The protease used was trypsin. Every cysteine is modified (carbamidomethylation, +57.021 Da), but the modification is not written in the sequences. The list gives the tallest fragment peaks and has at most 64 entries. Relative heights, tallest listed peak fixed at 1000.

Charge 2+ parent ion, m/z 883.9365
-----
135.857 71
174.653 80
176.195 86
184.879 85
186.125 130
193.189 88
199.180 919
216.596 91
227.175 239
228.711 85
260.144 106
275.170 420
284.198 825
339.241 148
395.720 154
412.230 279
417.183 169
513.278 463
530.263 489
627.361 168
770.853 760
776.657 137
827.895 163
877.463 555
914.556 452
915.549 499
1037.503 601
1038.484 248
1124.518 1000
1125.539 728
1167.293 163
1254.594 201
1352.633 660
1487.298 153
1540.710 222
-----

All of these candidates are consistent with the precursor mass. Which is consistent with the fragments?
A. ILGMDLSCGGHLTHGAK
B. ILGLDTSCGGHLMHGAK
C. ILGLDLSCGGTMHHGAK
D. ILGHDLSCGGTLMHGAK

Best fit: A
How many b and y ions does each candidate match? 13 for A, 6 for B, 6 for C and 6 for D.

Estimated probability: 99%
Fragment matches:
ion	m/z
a2+	199.180
b2+	227.175
y3+	275.170
b3+	284.198
y4+	412.230
y5+	513.278
b5+	530.263
y15++	770.853
y9+	877.463
y10+	1037.503
y11+	1124.518
b12+	1254.594
y13+	1352.633
y15+	1540.710